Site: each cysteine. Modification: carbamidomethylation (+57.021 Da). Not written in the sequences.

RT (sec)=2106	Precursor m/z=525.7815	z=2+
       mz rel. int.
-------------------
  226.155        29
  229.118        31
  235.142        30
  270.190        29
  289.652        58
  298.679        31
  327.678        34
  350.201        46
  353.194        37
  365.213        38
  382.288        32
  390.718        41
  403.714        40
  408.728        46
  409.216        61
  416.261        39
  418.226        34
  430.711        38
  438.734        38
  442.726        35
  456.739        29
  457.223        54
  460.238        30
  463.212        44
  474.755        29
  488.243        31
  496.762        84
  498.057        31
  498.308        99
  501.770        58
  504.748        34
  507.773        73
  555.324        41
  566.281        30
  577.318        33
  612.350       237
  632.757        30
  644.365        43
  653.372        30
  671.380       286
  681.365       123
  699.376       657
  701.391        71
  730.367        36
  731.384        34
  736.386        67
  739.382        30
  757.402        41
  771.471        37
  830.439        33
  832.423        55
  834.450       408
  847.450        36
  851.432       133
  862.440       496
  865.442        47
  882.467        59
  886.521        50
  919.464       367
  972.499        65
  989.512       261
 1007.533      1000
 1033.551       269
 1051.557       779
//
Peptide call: IRLDGGSYGL - possible; else IRIDGGSYGL - possible
Leucine and isoleucine cannot be told apart here.
Peak assignments, taking the likeliest candidate: 699.376 b7, 862.440 b8, 834.450 a8, 919.464 b9, 671.380 a7, 612.350 b6, 681.365 b7-H2O, 498.308 b4, 555.324 b5, 460.238 b9 2+, 270.190 b2

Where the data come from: organism=Caulobacter vibrioides NA1000. Recorded for this sample: strain: NA1000; medium: PYE. Enzyme used for proteolysis: trypsin. Measured on timsTOF Pro.